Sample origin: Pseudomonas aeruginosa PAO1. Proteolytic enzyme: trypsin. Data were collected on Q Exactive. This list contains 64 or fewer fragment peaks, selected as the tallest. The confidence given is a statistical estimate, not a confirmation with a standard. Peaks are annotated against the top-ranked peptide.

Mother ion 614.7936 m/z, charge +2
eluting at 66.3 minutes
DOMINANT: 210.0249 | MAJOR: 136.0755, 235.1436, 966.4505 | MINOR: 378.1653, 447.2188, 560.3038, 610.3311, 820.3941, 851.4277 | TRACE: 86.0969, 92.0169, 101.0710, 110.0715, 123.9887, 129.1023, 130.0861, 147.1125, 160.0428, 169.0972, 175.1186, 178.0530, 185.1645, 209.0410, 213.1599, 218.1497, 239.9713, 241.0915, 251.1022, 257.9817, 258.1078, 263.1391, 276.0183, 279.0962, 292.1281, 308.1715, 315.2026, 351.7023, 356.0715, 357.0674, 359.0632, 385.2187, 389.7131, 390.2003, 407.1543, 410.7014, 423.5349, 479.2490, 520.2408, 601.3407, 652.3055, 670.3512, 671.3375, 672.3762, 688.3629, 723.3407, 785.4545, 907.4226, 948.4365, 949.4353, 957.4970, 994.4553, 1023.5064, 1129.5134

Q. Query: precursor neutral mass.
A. The neutral mass is 1227.573 Da, from (m/z − 1.00728) × 2.

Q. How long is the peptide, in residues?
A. Length: 11 residues.

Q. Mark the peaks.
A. [(147.1125, "y1 +K"), (218.1497, "y2 +A"), (390.2003, "y4 +GD"), (447.2188, "y5 +G"), (560.3038, "y6 +L"), (688.3629, "y7 +Q"), (851.4277, "y8 +Y"), (966.4505, "y9 +D"), (1129.5134, "y10 +Y"), (263.1391, "b2 +VY"), (378.1653, "b3 +D"), (129.1023, "y1-H2O"), (130.0861, "y1-NH3"), (670.3512, "y7-H2O"), (671.3375, "y7-NH3"), (948.4365, "y9-H2O"), (235.1436, "a2"), (251.1022, "int YD-CO"), (279.0962, "int YD"), (292.1281, "int YQ"), (407.1543, "int DYQ"), (520.2408, "int DYQL"), (86.0969, "imm. L/I"), (101.0710, "imm. Q"), (136.0755, "imm. Y"), (949.4353, "y9-H2O isotope")]

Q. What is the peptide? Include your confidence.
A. VYDYQLGGDAK - 99%

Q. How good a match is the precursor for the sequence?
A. Taking 614.7959 as the calculated m/z, the error equals -3.7 ppm.

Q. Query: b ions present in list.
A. b2 and b3.

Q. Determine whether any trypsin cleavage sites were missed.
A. The peptide contains none.

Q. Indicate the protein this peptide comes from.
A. Sulfatase N-terminal domain-containing protein (PA1689, Q9I338), residues 647 to 657.